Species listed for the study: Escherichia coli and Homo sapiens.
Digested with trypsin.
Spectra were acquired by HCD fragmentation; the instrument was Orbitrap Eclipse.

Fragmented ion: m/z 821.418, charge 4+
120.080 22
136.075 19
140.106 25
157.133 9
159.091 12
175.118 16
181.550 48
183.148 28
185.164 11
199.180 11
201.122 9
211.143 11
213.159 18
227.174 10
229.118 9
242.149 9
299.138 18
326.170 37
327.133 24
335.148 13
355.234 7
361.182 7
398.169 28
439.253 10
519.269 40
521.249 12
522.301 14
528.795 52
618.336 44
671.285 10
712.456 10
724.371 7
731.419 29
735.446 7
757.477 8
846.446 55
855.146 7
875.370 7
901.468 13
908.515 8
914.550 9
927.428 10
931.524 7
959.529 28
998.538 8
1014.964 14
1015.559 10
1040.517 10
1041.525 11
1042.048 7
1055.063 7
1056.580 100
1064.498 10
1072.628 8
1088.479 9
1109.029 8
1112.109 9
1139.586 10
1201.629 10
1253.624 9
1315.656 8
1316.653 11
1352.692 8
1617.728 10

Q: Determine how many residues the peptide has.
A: It has 29 residues.

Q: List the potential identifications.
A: {"YYALC[+57.0215]GFGGVLSC[+57.0215]GLTHTAVVPLDLVK[+56.0262]C[+57.0215]R": 0.90}

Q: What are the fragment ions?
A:
ion	m/z
y1	175.12
y2	335.15
y3	519.27
y4	618.34
y5	731.42
y6	846.45
y7	959.53
y8	1056.58
y8 2+	528.80
b2	327.13
b3	398.17
b5	671.29
b7	875.37
b10	1088.48
b19 2+	1014.96
b20 2+	1064.50
a2	299.14
internal PL-CO	183.15
internal VL-CO	185.16
internal LS	201.12
internal PL	211.14
internal VL	213.16
internal LD	229.12
internal PLD	326.17
internal PLDL	439.25
imm F	120.08
imm Y	136.08

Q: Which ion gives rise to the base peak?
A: That peak, m/z 1056.580, is y8: the last 8 residues (PLDLVKCR), charge 1+.

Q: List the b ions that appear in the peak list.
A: b2, b3, b5, b7, b10, b19 and b20.